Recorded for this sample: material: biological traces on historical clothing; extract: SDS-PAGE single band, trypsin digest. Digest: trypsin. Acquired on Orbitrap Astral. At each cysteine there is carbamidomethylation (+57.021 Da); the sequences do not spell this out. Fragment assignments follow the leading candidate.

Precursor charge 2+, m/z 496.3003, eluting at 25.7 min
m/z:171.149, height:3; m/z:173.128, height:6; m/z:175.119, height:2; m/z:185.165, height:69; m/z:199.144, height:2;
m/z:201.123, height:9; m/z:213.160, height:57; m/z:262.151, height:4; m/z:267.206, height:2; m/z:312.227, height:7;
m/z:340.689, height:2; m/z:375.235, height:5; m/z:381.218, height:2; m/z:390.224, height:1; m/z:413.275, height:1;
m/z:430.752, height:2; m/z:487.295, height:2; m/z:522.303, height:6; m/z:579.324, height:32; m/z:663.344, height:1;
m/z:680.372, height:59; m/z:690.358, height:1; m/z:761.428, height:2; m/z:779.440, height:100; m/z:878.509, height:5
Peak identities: 175.119 y1+, 262.151 y2+, 375.235 y3+, 522.303 y4+, 579.324 y5+, 680.372 y6+, 340.689 y6++, 779.440 y7+, 390.224 y7++, 878.509 y8+, 213.160 b2+, 312.227 b3+, 413.275 b4+, 663.344 y6-NH3+, 761.428 y7-H2O+, 381.218 y7-H2O++, 430.752 y8-H2O++, 185.165 a2+, 487.295 p-H2O++, 171.149 internal-VV-CO, 173.128 internal-VT-CO, 199.144 internal-VV, 201.123 internal-VT
Likeliest peptide: LVVTGFISR
Estimated confidence: secure
Modifications: none
Error: -0.2 ppm
Bond coverage: 8 of 8
Observed mass: 990.586 Da
Order not fixed by the main ion series: none